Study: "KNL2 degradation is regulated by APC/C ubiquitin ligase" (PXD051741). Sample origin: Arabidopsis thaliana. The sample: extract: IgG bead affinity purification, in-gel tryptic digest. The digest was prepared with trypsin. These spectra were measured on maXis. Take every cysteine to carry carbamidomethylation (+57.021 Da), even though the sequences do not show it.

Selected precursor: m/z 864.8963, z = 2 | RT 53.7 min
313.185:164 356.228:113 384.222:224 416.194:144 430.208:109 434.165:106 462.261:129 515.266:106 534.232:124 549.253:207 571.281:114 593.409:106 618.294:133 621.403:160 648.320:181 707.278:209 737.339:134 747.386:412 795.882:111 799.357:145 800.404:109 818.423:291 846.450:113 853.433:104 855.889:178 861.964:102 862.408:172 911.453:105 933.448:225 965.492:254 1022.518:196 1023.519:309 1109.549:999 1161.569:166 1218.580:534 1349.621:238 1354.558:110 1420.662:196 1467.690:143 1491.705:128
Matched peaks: {"y7": 747.39, "y8 +A": 818.42, "y9 +F": 965.49, "y10 +G": 1022.52, "y11 +S": 1109.55, "y12++ +W": 648.32, "y14 +GD": 1467.69, "b4": 434.17, "b6 +WS": 707.28, "y8-H2O": 800.40, "parent-H2O++": 855.89}
Best candidate: FNGDWSGFAGATELEK
Confidence in the match: 90%
Calculated mass: 1727.7791 Da; Matched intensity: 39%; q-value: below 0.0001; Neutral mass: 1727.778 Da